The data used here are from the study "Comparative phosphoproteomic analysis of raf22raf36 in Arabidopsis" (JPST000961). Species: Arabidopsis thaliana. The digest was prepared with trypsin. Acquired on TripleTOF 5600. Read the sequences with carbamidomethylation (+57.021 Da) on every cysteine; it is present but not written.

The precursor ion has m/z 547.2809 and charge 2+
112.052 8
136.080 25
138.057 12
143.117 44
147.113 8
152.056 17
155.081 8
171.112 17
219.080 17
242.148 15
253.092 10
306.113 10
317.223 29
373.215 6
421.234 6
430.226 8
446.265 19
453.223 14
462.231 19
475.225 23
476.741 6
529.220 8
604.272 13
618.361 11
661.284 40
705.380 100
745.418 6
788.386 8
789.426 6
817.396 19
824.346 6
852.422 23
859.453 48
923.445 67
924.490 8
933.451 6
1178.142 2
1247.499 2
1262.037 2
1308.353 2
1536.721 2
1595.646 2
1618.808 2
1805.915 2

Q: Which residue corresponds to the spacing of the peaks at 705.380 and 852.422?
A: The gap equals 147.042 and corresponds to methionine (M) with oxidation, which has a residue mass of 147.035.

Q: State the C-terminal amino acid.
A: K, lysine.

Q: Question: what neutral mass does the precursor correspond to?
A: 1092.547 Da, obtained as 2 × (m/z − 1.00728).

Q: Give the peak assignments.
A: y1 = 147.113, y3 = 317.223, y4 = 446.265, y7 = 705.380, y8 = 852.422, y9 = 923.445, y9++ = 462.231, b2 = 171.112, b3 = 242.148, y9-CH4SO = 859.453, y9-H2O++ = 453.223, a2 = 143.117, internal AM(ox) = 219.080, internal AM(ox)S = 306.113

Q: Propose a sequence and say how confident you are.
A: AVAM(ox)SATEGLK
Certainty: near certain

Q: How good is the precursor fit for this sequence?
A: m/z (calc) = 547.2815; error = -1.2 ppm.

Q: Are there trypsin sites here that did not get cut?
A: Missed cleavages: none.